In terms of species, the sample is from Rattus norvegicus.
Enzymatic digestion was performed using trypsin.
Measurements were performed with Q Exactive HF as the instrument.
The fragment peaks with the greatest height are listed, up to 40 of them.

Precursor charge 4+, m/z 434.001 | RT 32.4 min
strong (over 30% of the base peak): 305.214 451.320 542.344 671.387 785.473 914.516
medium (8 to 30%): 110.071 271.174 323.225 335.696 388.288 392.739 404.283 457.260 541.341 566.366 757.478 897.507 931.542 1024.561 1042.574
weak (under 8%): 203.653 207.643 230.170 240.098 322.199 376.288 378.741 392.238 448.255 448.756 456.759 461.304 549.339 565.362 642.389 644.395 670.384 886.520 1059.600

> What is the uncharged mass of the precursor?
Subtract 1.00728 from the m/z and multiply the result by 4: 1731.975 Da.

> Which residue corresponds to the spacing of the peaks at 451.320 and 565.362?
Gap: 114.042 | Match: asparagine (N) | Residue mass: 114.043

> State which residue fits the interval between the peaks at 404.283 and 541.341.
Gap of 137.058 observed, consistent with residue mass 137.059 for histidine (H).

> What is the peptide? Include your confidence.
1. [TMTpro]-VHELEQQNK[TMTpro] (confidence 0.99)

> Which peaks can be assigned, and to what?
451.320 → y1
565.362 → y2
404.283 → b1
541.341 → b2
271.174 → b2++
670.384 → b3
335.696 → b3++
392.238 → b4++
456.759 → b5++
376.288 → a1
642.389 → a3
110.071 → imm(H)
305.214 → cleaved tag

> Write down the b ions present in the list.
b1, b2, b3, b4 and b5.

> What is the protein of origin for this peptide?
Neurofilament light polypeptide (Nefl, P19527), residues 108 to 116.